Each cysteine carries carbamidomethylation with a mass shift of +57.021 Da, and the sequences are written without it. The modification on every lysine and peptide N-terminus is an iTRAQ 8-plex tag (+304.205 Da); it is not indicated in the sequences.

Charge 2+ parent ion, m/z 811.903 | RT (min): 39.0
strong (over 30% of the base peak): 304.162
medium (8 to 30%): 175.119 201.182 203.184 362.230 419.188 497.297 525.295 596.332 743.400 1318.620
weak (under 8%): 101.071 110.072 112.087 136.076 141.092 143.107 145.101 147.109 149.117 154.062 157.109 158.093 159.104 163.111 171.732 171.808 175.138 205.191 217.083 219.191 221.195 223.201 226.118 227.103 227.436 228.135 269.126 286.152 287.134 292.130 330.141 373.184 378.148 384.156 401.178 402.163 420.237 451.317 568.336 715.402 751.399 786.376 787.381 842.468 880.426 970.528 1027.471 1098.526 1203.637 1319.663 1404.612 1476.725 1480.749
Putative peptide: GYAFVQYAN(+0.98)ER (very strong, 99%)
Mods: deamidation on N9; Molecular formula: C67[13C]7H107N18[15N]O22; Calculated monoisotopic mass: 1621.8043 Da; Bonds covered: 9 of 10; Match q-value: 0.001; Neutral mass: 1621.791 Da
Fragment matches:
mz,ion
101.07,imm. Q
112.09,imm. R-NH3
136.08,imm. Y
157.11,y1-H2O
158.09,y1-NH3
175.12,y1
228.14,int. VQ
286.15,y2-H2O
287.13,y2-NH3
292.13,int. QY
304.16,y2
362.23,b1
401.18,y3-H2O
402.16,y3-NH3
419.19,y3
497.30,a2
525.30,b2
568.34,a3
596.33,b3
715.40,a4
743.40,b4
842.47,b5
880.43,y7
970.53,b6
1027.47,y8
1098.53,y9
1319.66,b9

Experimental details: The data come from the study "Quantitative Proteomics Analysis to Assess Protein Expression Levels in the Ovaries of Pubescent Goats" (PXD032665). This sample is of Capra hircus origin. Sample conditions: strain: Anhui white goat; material: ovary; itraq mix: prepubertal and pubertal ovaries. Proteins were digested with trypsin. Mass spectrometer: Q Exactive HF.